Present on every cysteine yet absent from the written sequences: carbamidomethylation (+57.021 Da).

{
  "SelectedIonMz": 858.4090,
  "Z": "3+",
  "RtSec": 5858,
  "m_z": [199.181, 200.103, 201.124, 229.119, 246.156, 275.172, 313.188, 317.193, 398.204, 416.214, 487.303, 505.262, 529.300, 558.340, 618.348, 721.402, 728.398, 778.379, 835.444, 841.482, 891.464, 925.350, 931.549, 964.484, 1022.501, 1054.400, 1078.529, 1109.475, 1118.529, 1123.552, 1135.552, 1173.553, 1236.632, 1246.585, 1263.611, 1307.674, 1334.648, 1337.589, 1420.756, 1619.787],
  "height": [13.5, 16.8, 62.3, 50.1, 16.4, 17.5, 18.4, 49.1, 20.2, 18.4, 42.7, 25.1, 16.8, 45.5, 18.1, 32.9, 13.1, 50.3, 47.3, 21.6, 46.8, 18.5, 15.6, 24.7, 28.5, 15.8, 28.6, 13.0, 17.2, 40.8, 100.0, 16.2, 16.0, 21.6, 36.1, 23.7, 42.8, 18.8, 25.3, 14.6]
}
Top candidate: VEEEDDAEHVLALTMLCLTEGAK (confidence 99%)
Mods: only the fixed ones | Elemental formula: C108H177N27O41S2 | Precursor error: +0.6 ppm | Precursor neutral mass: 2572.205 Da
Fragment annotation: 201.124 = a2, 229.119 = b2, 275.172 = y3, 505.262 = y5, 618.348 = y6, 778.379 = y7, 891.464 = y8, 1022.501 = y9, 1054.400 = b9, 1123.552 = y10, 1236.632 = y11, 1307.674 = y12, 1337.589 = b12, 1420.756 = y13
Probably co-isolated: AVSSAIAQLLGEVAQGNENYAGIAAR (3+), giving 246.156 = y2, 317.193 = y3, 416.214 = b5, 487.303 = y5, 529.300 = b6, 558.340 = y6, 721.402 = y7, 728.398 = b8, 835.444 = y8, 841.482 = b9, 964.484 = y9, 1078.529 = y10, 1135.552 = y11, 1263.611 = y12, 1334.648 = y13, 1619.787 = y16

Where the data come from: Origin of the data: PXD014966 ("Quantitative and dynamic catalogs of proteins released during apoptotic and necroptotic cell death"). Sample species: Homo sapiens. Digested with trypsin. The data were collected using HCD fragmentation.